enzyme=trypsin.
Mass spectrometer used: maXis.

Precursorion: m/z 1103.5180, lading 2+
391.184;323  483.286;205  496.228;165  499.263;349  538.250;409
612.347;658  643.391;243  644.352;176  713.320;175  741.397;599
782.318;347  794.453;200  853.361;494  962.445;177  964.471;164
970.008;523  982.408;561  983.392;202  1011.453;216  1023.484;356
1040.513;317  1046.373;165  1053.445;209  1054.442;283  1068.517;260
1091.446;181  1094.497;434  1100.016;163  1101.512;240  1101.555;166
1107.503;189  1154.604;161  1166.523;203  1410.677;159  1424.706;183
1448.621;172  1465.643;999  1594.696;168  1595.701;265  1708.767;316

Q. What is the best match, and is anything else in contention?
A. AIQWLEGNQLAEADEFEDK 99%

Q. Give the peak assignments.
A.
mz,ion
1465.643,y13
612.347,b5
741.397,b6
982.408,y8
853.361,y7
1094.497,p-H2O++
538.250,y4
1023.484,b9-NH3
499.263,b4
782.318,y6
391.184,y3
1040.513,b9
1595.701,y14 isotope
1011.453,y17++
1053.445,y9
1166.523,y10
1424.706,b13
1448.621,y13-NH3
1594.696,y14

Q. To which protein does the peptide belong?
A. Heat shock 70 kDa protein 1 (HSP70-1, P22953), residues 583 to 601 (not unique: other genes encoding it, 1).